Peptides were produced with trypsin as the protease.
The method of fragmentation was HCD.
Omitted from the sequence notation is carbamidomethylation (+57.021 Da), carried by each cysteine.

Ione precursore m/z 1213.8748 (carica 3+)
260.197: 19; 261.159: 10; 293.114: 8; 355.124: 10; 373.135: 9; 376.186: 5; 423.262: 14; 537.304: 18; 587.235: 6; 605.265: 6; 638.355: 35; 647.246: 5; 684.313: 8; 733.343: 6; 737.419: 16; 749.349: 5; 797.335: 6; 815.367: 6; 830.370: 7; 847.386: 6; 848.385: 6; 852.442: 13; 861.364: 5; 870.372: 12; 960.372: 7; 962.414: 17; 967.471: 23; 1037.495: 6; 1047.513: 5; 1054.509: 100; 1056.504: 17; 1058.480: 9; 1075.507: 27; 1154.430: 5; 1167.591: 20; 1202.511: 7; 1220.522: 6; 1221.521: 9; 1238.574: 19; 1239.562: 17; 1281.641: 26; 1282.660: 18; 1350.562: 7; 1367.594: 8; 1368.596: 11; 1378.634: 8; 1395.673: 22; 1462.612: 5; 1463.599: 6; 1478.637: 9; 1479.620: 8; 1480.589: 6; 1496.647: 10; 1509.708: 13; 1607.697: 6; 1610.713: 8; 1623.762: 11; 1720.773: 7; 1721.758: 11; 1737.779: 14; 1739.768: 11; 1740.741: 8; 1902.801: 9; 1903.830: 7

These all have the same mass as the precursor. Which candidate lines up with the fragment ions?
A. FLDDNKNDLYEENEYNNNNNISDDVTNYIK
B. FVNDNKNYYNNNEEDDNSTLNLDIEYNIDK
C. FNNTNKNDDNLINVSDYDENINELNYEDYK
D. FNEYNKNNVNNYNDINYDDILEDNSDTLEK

Option A.

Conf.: high, 99%
Peak labels:
260.197,y2
261.159,b2
293.114,internal YE
355.124,internal EEN-H2O
373.135,internal EEN
376.186,b3
423.262,y3
537.304,y4
587.235,b5-H2O
605.265,b5
638.355,y5
684.313,b11^2
733.343,b6
737.419,y6
797.335,b13-NH3^2
830.370,b7-NH3
847.386,b7
848.385,b7 iso1
852.442,y7
861.364,b14-H2O^2
870.372,b14^2
962.414,b8
967.471,y8
1037.495,y9-NH3
1047.513,a9
1054.509,y9
1058.480,b9-NH3
1075.507,b9
1167.591,y10
1221.521,b10-NH3
1238.574,b10
1281.641,y11
1350.562,b11-NH3
1367.594,b11
1368.596,b11 iso1
1378.634,y12-NH3
1395.673,y12
1478.637,b12-H2O
1479.620,b12-NH3
1496.647,b12
1509.708,y13
1610.713,b13
1623.762,y14
1720.773,y15-NH3
1721.758,b14-H2O
1737.779,y15
1739.768,b14
1902.801,b15